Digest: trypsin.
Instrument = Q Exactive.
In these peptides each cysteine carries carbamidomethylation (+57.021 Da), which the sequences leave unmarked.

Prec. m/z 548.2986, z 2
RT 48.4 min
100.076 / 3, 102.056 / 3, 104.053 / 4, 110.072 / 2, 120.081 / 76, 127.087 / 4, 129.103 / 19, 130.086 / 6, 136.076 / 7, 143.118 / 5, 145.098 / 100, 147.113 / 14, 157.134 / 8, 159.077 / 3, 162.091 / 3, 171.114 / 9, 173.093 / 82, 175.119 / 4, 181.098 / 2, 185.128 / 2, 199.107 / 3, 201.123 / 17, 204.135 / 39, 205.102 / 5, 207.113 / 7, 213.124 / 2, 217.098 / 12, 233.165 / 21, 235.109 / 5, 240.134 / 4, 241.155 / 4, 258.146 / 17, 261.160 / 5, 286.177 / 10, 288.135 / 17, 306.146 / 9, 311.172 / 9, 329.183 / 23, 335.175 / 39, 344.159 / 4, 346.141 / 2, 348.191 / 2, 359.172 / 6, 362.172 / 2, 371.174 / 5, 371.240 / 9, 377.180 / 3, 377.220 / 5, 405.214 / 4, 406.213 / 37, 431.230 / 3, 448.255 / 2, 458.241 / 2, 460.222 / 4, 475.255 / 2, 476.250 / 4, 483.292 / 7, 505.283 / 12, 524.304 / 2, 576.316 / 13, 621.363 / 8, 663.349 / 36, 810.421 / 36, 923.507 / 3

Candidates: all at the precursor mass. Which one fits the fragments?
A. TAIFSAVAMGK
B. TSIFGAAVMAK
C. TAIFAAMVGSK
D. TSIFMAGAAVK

A = TAIFSAVAMGK. The number of matched b and y ions is 11 for A, 2 for B, 6 for C and 1 for D.

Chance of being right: 99%
Peak assignments: [(104.053, "imm. M"), (120.081, "imm. F"), (129.103, "y(1)-H2O"), (130.086, "y(1)-NH3"), (143.118, "internal AV-CO"), (145.098, "a(2)"), (147.113, "y(1)"), (157.134, "internal AI-CO"), (159.077, "internal SA"), (171.114, "internal AV"), (173.093, "b(2)"), (185.128, "internal AI"), (204.135, "y(2)"), (207.113, "internal FS-CO"), (217.098, "internal FS-H2O"), (233.165, "internal IF-CO"), (235.109, "internal FS"), (240.134, "internal SAV-H2O"), (258.146, "internal SAV"), (261.160, "internal IF"), (286.177, "b(3)"), (288.135, "internal FSA-H2O"), (306.146, "internal FSA"), (329.183, "internal SAVA"), (335.175, "y(3)"), (348.191, "internal IFS"), (405.214, "internal FSAV"), (406.213, "y(4)"), (505.283, "y(5)"), (576.316, "y(6)"), (663.349, "y(7)"), (810.421, "y(8)"), (923.507, "y(9)")]